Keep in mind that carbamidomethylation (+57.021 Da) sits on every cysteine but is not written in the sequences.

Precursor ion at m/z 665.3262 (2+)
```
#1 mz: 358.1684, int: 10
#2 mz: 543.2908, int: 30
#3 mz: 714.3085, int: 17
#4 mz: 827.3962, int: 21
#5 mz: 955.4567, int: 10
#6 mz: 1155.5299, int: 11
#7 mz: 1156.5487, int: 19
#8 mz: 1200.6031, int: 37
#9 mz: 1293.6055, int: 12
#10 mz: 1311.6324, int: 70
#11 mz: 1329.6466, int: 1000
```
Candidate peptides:
* EDRGQQLQAER 90%
PTMs: none | Formula: C52H88N20O21 | Monoisotopic mass: 1328.6433 Da | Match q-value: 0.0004 | Protein: Myosin-11 (Myh11, Q69ZX3) | Protein positions: 947-957 | Organism: Mus musculus | Observed mass: 1328.638 Da
Assigned peaks:
358.1684  y3-NH3
543.2908  y9++
714.3085  b6
827.3962  b7
955.4567  b8
1155.5299  b10
1200.6031  y10
1329.6466  p

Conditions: The sample was sourced from Mus musculus. Sample details: material: sperm from caudal epididymis; time: 8 weeks old; multiplexed genotypes: Tmem232 knockout and wild type. Proteolysis was carried out with trypsin. The peptides were measured on timsTOF Pro. The peak lists were processed by MaxQuant, which moves fragments of known charge to their 1+ m/z.